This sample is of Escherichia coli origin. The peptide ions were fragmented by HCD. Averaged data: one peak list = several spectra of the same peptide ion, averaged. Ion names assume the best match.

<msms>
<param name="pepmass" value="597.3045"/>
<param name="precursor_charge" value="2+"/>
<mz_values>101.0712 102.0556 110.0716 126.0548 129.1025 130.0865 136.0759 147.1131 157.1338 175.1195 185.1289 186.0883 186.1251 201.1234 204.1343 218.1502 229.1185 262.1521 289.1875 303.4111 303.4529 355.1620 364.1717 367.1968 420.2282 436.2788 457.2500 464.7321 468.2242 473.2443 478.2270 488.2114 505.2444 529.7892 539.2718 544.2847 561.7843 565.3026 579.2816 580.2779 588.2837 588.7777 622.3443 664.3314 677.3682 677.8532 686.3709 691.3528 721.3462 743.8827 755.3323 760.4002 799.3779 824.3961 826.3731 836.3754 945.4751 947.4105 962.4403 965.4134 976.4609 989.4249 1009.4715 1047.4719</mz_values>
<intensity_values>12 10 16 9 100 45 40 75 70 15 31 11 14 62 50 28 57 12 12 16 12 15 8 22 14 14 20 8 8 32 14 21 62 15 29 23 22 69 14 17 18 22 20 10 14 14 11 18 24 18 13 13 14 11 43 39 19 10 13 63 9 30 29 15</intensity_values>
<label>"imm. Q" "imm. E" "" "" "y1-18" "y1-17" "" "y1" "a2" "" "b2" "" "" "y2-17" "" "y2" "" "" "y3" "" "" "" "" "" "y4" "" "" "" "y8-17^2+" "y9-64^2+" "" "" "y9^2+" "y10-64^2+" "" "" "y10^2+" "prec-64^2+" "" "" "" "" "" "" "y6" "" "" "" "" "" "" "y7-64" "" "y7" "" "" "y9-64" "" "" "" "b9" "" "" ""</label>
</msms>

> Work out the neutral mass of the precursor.
Evaluating 2 × (m/z − 1.00728) gives 1192.594 Da.

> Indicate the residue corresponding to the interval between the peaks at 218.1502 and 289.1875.
The step is 71.0373; alanine (A) has residue mass 71.0371 and matches it.

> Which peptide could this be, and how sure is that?
ALGQM[Oxidation]KEMAAK [99%]